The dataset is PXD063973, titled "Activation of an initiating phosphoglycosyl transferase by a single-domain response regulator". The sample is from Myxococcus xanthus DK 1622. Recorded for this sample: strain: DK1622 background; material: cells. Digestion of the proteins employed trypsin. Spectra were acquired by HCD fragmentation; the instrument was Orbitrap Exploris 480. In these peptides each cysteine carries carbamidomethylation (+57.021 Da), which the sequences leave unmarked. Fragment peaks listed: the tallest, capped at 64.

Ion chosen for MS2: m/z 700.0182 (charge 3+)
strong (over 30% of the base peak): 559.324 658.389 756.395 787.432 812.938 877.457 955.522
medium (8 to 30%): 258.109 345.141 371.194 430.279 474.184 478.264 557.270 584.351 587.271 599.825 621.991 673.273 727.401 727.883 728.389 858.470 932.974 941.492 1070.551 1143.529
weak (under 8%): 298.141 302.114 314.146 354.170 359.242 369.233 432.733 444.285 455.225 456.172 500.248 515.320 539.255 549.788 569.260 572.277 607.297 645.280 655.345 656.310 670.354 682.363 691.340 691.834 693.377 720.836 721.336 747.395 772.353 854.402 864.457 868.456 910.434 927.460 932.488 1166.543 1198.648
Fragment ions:
mz,ion
258.109,internal EQ
298.141,internal PAE
314.146,internal GGAQ
345.141,b3
359.242,y3
371.194,internal QEL
430.279,y4
456.172,b4-H2O
474.184,b4
478.264,y9++
559.324,y5
569.260,b5-H2O
587.271,b5
599.825,y11++
655.345,y12-NH3++
656.310,b13++
658.389,y6
720.836,b14++
721.336,b14++ isotope
727.883,y14++
728.389,y14++ isotope
747.395,y15-H2O++
756.395,y15++
772.353,b8
787.432,y7
812.938,y16++
858.470,y8
868.456,y17-H2O++
877.457,y17++
932.488,y18-H2O++
932.974,y18-NH3++
941.492,y18++
955.522,y9
1070.551,y10
1143.529,b11
1198.648,y11
Possible sequences: {"SEQELGGAQKDPAEVEALAR": "99%"}
PTMs: none
Chemical formula: C87H144N26O34
Theoretical neutral mass: 2097.0338 Da
Mass error: -0.5 ppm
Matched intensity: 78%
Backbone bonds with an ion: 15 of 19
From protein: ABC transporter, permease protein (MXAN_2429, Q1D9M4)
Order taken from the database: S1-E2, G7-A8, L18-R20